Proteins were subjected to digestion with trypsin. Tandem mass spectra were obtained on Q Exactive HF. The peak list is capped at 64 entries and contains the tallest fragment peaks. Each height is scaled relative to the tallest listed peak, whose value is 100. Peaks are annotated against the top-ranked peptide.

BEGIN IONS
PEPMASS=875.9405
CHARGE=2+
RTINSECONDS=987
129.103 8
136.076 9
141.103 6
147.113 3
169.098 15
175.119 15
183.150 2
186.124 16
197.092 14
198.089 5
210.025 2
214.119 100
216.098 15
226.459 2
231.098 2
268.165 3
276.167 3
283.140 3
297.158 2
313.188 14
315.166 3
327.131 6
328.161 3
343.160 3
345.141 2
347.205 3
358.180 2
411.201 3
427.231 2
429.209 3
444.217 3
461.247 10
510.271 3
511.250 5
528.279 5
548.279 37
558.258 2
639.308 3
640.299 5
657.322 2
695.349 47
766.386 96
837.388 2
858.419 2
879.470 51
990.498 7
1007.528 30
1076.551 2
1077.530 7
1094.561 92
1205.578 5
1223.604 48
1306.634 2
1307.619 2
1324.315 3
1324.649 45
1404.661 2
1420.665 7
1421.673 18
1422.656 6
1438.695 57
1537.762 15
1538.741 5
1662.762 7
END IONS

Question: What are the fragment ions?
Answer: y1 (175.119) | a2 (186.124) | b2-NH3 (197.092) | internal NT-H2O (198.089) | b2 (214.119) | internal NT (216.098) | internal TE (231.098) | y2 (276.167) | internal VNT-H2O (297.158) | b3 (313.188) | internal VNT (315.166) | internal NTE-H2O (327.131) | internal NVN (328.161) | internal NTE (345.141) | y3 (347.205) | b4 (427.231) | internal NVNT (429.209) | y4-NH3 (444.217) | y4 (461.247) | b5-H2O (510.271) | b5-NH3 (511.250) | b5 (528.279) | y5 (548.279) | b6-H2O (639.308) | b6-NH3 (640.299) | b6 (657.322) | y6 (695.349) | y7 (766.386) | y8 (879.470) | y9-NH3 (990.498) | y9 (1007.528) | y10-H2O (1076.551) | y10-NH3 (1077.530) | y10 (1094.561) | y11 (1223.604) | y12-H2O (1306.634) | y12-NH3 (1307.619) | y12 (1324.649) | y13-NH3 (1421.673) | y13 (1438.695) | y14 (1537.762)

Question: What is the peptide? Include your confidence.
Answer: VNVNTESQIAFSNATR (prob. 0.99)

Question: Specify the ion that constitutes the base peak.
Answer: The ion observed at m/z 214.119 is b2. It represents the first 2 residues (VN), charge 1+.

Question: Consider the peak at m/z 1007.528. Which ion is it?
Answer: m/z 1007.528 corresponds to y9, i.e. the last 9 residues (QIAFSNATR), charge 1+.

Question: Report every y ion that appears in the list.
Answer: y1, y2, y3, y4, y5, y6, y7, y8, y9, y10, y11, y12, y13 and y14.